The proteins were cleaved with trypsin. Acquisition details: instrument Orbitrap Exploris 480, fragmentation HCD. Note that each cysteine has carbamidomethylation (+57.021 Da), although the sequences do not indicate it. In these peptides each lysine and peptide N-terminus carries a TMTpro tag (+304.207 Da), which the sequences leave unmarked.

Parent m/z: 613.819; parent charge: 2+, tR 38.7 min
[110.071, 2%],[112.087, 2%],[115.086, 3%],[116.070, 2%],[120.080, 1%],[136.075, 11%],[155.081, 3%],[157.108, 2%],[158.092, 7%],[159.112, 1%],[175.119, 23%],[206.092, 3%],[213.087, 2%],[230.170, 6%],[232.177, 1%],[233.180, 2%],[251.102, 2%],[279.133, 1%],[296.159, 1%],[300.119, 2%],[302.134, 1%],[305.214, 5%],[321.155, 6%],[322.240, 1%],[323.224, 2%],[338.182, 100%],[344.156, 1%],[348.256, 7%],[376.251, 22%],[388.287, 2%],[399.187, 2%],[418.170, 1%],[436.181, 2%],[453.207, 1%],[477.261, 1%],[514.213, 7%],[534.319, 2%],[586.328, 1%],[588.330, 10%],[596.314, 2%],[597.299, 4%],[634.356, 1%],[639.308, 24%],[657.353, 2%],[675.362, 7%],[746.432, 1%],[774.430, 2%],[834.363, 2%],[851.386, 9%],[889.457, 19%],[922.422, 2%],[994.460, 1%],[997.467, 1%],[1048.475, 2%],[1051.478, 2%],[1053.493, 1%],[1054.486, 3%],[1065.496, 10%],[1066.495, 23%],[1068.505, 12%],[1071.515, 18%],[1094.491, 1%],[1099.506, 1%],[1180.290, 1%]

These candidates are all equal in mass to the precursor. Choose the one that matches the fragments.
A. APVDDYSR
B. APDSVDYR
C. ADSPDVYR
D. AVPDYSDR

It is B, APDSVDYR.

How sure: 0.99
Explained peaks:
175.12 y1
338.18 y2
453.21 y3
639.31 y5
851.39 y7
376.25 b1
588.33 b3
675.36 b4
774.43 b5
889.46 b6
157.11 y1-H2O
158.09 y1-NH3
321.16 y2-NH3
436.18 y3-NH3
834.36 y7-NH3
657.35 b4-H2O
348.26 a1
746.43 a5
213.09 internal-PD
300.12 internal-PDS
302.13 internal-DSV
399.19 internal-PDSV
514.21 internal-PDSVD
112.09 imm R-NH3
136.08 imm Y
305.21 cleaved tag